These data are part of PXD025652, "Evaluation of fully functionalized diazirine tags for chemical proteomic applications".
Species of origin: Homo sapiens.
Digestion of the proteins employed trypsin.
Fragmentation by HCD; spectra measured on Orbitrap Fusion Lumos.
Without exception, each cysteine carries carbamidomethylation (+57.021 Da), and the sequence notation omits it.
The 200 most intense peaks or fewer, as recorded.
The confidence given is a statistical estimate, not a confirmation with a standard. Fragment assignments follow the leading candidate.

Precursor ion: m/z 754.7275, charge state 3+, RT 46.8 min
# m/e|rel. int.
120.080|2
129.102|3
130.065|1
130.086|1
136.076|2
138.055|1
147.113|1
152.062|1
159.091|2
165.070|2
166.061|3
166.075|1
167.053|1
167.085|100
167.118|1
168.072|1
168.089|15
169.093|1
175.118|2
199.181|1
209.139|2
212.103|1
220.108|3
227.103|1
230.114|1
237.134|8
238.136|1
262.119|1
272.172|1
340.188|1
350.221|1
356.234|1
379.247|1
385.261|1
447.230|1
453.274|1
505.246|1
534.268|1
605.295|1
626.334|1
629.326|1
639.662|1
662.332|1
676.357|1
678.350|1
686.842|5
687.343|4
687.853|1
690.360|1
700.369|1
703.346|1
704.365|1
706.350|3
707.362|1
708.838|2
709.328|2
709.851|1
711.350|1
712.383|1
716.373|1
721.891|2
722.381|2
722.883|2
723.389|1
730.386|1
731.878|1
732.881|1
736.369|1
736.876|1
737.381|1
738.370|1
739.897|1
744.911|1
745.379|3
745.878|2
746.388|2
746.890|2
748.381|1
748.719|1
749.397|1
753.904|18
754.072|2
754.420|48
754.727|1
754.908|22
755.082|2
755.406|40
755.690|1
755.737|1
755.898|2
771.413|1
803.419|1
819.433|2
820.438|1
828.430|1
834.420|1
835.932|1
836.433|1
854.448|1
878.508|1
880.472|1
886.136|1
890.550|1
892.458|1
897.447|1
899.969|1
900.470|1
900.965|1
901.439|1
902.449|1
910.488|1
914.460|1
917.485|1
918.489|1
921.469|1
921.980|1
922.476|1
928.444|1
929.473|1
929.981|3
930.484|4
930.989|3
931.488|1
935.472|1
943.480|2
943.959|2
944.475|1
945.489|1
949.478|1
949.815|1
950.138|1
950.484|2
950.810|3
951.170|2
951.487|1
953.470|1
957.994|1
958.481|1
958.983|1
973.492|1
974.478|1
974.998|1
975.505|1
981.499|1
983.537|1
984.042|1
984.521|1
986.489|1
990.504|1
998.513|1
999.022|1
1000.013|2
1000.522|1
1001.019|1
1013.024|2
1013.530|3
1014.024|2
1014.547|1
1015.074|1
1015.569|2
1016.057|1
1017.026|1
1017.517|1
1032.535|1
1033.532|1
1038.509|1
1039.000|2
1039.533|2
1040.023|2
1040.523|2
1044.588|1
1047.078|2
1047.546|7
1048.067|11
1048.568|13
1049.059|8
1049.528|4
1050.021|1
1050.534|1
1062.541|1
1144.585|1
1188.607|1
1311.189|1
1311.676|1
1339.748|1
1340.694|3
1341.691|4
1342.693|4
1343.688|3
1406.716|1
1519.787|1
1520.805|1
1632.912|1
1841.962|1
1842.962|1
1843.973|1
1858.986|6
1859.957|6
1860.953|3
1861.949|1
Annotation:
- y1+, 175.118
- y5+, 447.230
- y6+, 534.268
- y7+, 605.295
- y8+, 706.350
- y9+, 819.433
- y11+, 1062.541
- y14++, 736.369
- b9+, 890.550
- b12++, 629.326
- b13++, 722.381
- y19-NH3++, 981.499
- b17-NH3++, 899.969
- b20-H2O++, 1000.013
- a2+, 199.181
- prec+++, 754.727
- Y immonium, 136.076
- W immonium, 159.091
- b13++ isotope, 722.883
- b13++ 2nd isotope, 723.389
- y14++ isotope, 736.876
- y9+ isotope, 820.438
- b17-NH3++ isotope, 900.470
- b17-NH3++ 2nd isotope, 900.965
- b20-H2O++ isotope, 1000.522
- b20-H2O++ 2nd isotope, 1001.019
Candidate peptides:
#1 ILGPKPQGVYM(+15.99)GWLTASGSGAR, 90%
PTMs: oxidation on M11; Formula: C101H160N28O29S; Precursor error: -0.9 ppm; Bond coverage: 10 of 21; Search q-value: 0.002; Order not shown by the fragments: I1-G8, Y10-M11, G18-A21